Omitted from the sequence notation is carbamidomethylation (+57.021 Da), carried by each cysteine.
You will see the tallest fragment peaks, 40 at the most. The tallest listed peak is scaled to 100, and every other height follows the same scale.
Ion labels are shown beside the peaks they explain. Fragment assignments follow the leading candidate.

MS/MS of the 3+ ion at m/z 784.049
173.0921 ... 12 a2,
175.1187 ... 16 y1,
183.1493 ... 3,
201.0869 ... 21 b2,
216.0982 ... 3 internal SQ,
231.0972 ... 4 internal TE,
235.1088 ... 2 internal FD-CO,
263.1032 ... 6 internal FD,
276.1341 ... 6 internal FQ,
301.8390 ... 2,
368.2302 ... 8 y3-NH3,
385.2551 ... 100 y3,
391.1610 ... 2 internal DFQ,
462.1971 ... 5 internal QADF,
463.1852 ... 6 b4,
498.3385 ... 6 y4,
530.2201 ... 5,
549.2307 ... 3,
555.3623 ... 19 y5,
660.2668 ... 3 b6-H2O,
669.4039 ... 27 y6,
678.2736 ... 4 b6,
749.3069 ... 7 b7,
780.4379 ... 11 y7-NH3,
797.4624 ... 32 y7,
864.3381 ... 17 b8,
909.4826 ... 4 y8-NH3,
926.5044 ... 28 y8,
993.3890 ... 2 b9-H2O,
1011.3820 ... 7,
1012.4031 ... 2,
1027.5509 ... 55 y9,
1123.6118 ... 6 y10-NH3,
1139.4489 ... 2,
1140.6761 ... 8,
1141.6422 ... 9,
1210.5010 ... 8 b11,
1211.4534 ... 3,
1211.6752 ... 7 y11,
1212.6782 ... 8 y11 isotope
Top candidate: AEFDSQADFQALTEQNGIPIR
ID confidence: secure
Next best: none found
Modified residues: none
Molecular formula: C102H156N28O36
Theoretical neutral mass: 2349.1237 Da
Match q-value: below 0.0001
Organism: Sordaria macrospora
Measured neutral mass: 2349.125 Da

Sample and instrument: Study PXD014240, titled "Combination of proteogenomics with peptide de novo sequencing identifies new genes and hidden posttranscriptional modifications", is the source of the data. The biological source of the sample is Sordaria macrospora. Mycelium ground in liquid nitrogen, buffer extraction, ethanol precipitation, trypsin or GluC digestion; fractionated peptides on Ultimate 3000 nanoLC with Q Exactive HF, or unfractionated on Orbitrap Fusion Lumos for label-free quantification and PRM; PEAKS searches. Digestion of the proteins employed trypsin.